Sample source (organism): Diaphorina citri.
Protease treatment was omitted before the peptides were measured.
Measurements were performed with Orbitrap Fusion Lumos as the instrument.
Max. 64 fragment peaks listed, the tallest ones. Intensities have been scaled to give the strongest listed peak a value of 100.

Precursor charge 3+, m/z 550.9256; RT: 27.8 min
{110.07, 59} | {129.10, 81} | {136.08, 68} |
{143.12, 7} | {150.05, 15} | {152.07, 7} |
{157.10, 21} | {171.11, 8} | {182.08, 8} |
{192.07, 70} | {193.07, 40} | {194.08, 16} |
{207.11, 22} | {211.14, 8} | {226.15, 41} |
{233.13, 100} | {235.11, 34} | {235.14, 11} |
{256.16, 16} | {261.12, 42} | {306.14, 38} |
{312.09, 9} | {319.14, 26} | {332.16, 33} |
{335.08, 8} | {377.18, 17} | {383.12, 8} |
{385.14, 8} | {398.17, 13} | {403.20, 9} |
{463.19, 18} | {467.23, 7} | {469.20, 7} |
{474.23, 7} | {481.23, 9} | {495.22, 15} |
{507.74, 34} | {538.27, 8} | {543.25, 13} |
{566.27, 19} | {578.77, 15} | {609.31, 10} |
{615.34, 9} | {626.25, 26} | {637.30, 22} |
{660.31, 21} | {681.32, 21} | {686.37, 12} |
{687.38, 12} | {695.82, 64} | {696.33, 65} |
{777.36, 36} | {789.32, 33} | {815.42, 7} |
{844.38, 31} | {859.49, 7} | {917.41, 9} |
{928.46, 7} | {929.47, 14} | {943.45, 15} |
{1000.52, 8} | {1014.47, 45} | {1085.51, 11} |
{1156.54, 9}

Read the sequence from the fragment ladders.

The precursor at m/z 550.9256 with charge 3+ has a neutral mass of 1649.755 Da.

The y series is read from the C-terminus and starts from water plus a proton (19.018):
y1 182.08: +163.06 = Y
y2 319.14: +137.06 = H
y4 463.19: +144.05 = tentatively G + S, order unknown
y5 626.25: +163.06 = Y
y6 789.32: +163.07 = Y
y7 917.41: +128.09 = K
y8 1014.47: +97.06 = P
y9 1085.51: +71.04 = A
y10 1156.54: +71.03 = A
Going from the last y ion to the whole peptide (MH+): 494.22 = an unassigned stretch

Starting from a proton (1.007), the b series reads from the N-terminus:
b2 261.12: +260.11 = tentatively L/I + M(+15.99), or P + Y, order unknown
b3 332.16: +71.04 = A
b4 495.22: +163.06 = Y
b6 637.30: +142.08 = a mass that would fit A + A

Reading, N- to C-terminus: [260.11 Da]AYAAPKYY[144.05 Da]HY (unresolved stretches are given as masses).

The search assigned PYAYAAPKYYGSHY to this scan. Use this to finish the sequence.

260.11 Da is PY, whose residues add up to 260.116.
144.05 Da is GS, whose residues add up to 144.053.
The whole peptide comes to 1649.751 Da, against 1649.755 measured.

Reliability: 0.99
Annotated peaks: 233.13 a2, 136.08 imm(Y), 696.33 y12²⁺ iso1, 695.82 y12²⁺, 110.07 imm(H), 1014.47 y8, 261.12 b2, 226.15 int PK, 306.14 int AYA, 777.36 y13²⁺, 507.74 y8²⁺, 235.11 int YA, 789.32 y6, 332.16 b3, 626.25 y5, 319.14 y2, 207.11 int YA-CO, 637.30 b6, 660.31 y11²⁺, 463.19 y4, 377.18 int AYAA, 578.77 y10²⁺, 495.22 b4, 543.25 y9²⁺, 398.17 int YAY, 1085.51 y9, 609.31 a6, 1156.54 y10, 403.20 int YAAP, 917.41 y7, 182.08 y1, 467.23 a4